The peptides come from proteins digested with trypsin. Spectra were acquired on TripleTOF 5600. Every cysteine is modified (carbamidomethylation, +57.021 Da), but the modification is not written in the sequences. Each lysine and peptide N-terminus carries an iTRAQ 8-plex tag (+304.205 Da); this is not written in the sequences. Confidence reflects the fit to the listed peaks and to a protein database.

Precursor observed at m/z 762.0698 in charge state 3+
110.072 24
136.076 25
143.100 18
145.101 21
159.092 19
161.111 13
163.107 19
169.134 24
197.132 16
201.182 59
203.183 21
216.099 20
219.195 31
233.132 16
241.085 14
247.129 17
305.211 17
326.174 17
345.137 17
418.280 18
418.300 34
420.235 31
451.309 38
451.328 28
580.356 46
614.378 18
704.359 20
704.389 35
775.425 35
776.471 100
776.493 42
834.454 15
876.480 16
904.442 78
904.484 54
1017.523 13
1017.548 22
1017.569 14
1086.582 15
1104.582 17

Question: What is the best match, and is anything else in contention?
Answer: LGNDAEISQEFPVEK
Conf.: secure

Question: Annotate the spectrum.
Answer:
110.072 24 unassigned
136.076 25 unassigned
143.100 18 unassigned
145.101 21 unassigned
159.092 19 unassigned
161.111 13 unassigned
163.107 19 unassigned
169.134 24 unassigned
197.132 16 unassigned
201.182 59 unassigned
203.183 21 unassigned
216.099 20 unassigned
219.195 31 unassigned
233.132 16 unassigned
241.085 14 unassigned
247.129 17 unassigned
305.211 17 intact tag
326.174 17 unassigned
345.137 17 int(SQE)
418.280 18 unassigned
418.300 34 b1
420.235 31 unassigned
451.309 38 unassigned
451.328 28 unassigned
580.356 46 y2
614.378 18 unassigned
704.359 20 unassigned
704.389 35 b4
775.425 35 b5
776.471 100 y4
776.493 42 unassigned
834.454 15 unassigned
876.480 16 unassigned
904.442 78 unassigned
904.484 54 b6
1017.523 13 unassigned
1017.548 22 b7
1017.569 14 unassigned
1086.582 15 b8-H2O
1104.582 17 b8

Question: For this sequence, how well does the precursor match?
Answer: Using the theoretical m/z of 762.0809, one obtains an error of -14.5 ppm.